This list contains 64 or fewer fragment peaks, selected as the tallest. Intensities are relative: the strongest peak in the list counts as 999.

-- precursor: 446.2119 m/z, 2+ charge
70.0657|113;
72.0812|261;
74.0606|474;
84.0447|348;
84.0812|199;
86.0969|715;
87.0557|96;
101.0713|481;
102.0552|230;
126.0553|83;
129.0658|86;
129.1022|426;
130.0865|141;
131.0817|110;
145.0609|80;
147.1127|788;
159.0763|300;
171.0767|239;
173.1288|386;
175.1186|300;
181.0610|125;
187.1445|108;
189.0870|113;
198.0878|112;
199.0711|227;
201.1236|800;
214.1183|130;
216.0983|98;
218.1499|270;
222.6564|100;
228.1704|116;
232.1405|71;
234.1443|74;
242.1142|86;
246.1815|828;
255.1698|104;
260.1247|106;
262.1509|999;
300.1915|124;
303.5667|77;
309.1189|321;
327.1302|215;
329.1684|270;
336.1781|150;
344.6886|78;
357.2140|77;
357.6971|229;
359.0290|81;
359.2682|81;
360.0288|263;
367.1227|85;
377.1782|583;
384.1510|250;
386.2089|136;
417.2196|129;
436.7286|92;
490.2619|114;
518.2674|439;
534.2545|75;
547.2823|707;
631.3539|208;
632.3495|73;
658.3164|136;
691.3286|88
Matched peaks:
175.1186 → y1 +R
262.1509 → y2 +S
377.1782 → y3 +D
490.2619 → y4 +L
547.2823 → y5 +G
658.3164 → y6-NH3
329.1684 → y6-H2O 2+
199.0711 → b2-H2O
327.1302 → b3-H2O
384.1510 → b4-H2O
102.0552 → a1
189.0870 → a2
84.0447 → immonium E-H2O
86.0969 → immonium L/I
101.0713 → immonium Q
Best hit: ESQGLDSR - confident, 99%
Formula: C34H58N12O16
Error: -0.1 ppm
Cleavages seen: 5 of 7
Protein's organism: Bos taurus
Further peaks fit a co-eluting peptide: TGTLTQNR (2+), giving b2 159.0763, b3 260.1247, y3 417.2196, y4 518.2674, y5 631.3539

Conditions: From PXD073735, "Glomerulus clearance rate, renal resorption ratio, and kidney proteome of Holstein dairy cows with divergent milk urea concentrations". Species: Bos taurus. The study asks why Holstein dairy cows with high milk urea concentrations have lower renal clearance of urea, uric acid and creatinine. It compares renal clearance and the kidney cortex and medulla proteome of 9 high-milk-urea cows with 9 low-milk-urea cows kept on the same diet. Sample conditions: strain: German Holstein; material: kidney cortex and medulla; medium: total mixed ration, 15% crude protein. Digestion enzyme: trypsin. The instrument used was Q Exactive HF.